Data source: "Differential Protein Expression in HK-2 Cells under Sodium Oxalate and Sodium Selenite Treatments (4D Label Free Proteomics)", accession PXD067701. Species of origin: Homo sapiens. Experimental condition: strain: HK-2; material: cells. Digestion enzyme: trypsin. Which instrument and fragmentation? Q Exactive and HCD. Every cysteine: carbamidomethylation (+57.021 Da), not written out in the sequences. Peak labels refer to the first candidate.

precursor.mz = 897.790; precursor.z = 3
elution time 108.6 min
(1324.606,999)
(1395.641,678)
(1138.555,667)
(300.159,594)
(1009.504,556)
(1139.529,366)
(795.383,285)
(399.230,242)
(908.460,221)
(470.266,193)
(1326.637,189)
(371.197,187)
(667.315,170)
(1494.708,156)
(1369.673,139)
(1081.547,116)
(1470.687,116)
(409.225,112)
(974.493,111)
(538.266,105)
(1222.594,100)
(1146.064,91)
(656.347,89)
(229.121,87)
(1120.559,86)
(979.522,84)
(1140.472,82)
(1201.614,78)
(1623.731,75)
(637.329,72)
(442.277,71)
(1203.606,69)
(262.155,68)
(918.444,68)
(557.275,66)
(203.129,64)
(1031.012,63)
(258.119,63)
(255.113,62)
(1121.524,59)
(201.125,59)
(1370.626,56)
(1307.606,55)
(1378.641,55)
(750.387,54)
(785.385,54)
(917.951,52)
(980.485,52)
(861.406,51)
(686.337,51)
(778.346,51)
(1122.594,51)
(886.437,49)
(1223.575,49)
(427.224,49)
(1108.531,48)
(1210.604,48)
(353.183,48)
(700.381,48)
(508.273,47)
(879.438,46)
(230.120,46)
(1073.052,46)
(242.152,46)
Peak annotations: 508.27 -> y3 | 750.39 -> y5 | 1108.53 -> y8 | 1222.59 -> y9 | 1369.67 -> y10 | 1470.69 -> y11 | 861.41 -> y13^2+ | 917.95 -> y14^2+ | 974.49 -> y15^2+ | 1031.01 -> y16^2+ | 1081.55 -> y17^2+ | 1146.06 -> y18^2+ | 795.38 -> y12-H2O^2+ | 1073.05 -> y17-NH3^2+ | 1201.61 -> y19-NH3^2+ | 255.11 -> b3-H2O | 1203.61 -> b11-H2O
Leading candidate: NGTQETILLNHTFNETQIEWFR
Assignment confidence: 99%
Chemical formula: C120H179N33O38 | Theoretical neutral mass: 2690.3089 Da | Matched intensity: 17% | Cleavages seen: 12 of 21 | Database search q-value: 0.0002 | Species: Homo sapiens | Order taken from the database: N1-Q4, N10-H11, E15-Q17, I18-E19, W20-R22